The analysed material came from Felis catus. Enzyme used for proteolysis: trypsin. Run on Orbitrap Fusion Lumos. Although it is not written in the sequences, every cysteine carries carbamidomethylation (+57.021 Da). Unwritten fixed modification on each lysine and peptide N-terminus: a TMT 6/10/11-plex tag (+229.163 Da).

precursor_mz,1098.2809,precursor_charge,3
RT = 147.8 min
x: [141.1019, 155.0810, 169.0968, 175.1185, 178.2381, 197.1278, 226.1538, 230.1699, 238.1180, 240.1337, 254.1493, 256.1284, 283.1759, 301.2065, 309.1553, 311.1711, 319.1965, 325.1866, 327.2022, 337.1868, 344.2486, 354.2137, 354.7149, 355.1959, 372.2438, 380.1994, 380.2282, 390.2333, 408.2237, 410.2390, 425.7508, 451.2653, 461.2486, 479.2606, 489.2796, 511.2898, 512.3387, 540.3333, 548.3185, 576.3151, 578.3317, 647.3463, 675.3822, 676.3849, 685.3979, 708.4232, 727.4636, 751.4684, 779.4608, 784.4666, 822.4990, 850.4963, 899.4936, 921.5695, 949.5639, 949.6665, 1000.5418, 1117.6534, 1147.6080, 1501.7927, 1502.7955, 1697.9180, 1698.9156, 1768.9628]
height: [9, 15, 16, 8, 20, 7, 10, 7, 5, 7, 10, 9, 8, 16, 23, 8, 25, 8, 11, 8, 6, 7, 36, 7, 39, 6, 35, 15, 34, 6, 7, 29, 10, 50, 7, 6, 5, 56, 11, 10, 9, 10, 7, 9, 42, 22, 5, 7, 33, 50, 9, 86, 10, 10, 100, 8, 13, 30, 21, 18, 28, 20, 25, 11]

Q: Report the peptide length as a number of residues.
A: The peptide is 33 residues long.

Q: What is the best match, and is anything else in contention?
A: AAPAPAAAVPAPGPGVAPVPTGVFTDVPVSNIR, 0.99

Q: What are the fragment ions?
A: internal AP-CO 141.1019; internal PG 155.0810; internal AP 169.0968; y1 175.1185; internal VP 197.1278; whole tag 230.1699; internal PTG-H2O 238.1180; internal APA 240.1337; internal PGV 254.1493; internal PTG 256.1284; b1 301.2065; internal PGPG 309.1553; internal APAA 311.1711; internal PGVA 325.1866; internal APAP 337.1868; a2 344.2486; internal VPTG 355.1959; b2 372.2438; internal PAPAA 408.2237; internal PAAAV 410.2390; internal PAPAAA 479.2606; y4 489.2796; internal PVSNI 511.2898; a4 512.3387; b4 540.3333; y6 685.3979; b6 708.4232; a7 751.4684; b7 779.4608; y7 784.4666; a8 822.4990; b8 850.4963; y8 899.4936; a9 921.5695; b9 949.5639; y9 1000.5418; b11 1117.6534; y10 1147.6080; y14 1501.7927; y14 M+1 1502.7955; y16 1697.9180; y16 M+1 1698.9156; y17 1768.9628

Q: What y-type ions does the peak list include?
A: y1, y4, y6, y7, y8, y9, y10, y14, y16 and y17.

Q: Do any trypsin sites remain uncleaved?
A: No missed sites.